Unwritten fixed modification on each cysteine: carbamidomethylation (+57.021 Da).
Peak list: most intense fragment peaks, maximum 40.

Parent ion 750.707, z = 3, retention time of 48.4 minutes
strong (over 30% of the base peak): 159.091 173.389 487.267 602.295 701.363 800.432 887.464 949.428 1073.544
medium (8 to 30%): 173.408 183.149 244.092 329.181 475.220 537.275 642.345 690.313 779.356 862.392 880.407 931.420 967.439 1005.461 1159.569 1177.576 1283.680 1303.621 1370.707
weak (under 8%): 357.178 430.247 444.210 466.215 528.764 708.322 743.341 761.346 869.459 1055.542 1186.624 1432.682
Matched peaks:
430.247  y3
487.267  y4
602.295  y5
701.363  y6
800.432  y7
887.464  y8
1073.544  y9
537.275  y9++
1186.624  y10
1283.680  y11
642.345  y11++
1370.707  y12
244.092  b3
357.178  b4
444.210  b5
708.322  b7
779.356  b8
880.407  b9
967.439  b10
1177.576  b12
869.459  y8-H2O
1055.542  y9-H2O
528.764  y9-NH3++
690.313  b7-H2O
761.346  b8-H2O
862.392  b9-H2O
949.428  b10-H2O
1159.569  b12-H2O
1432.682  b14-H2O
329.181  a4
159.091  imm(W)
Top hit: AGDLSTYATSPIWSVVDGPWK
Match probability: 99%
Modifications: none
Formula: C104H152N24O32
Calculated mass: 2249.1004 Da
Bonds covered: 15 of 20
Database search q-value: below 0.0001
Precursor neutral mass: 2249.099 Da
Peptide ends: one end was not made by the enzyme
Residues whose order the peaks leave open: A1-D3, T6-Y7, P19-K21

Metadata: The sample material stems from Ferrimicrobium acidiphilum DSM 19497. Experimental condition: run type: fraction series; strain: DSM 19497; material: cells; fraction: basic reverse phase fraction 03. Enzyme used for proteolysis: trypsin. Instrument: Orbitrap Fusion; fragmentation: HCD.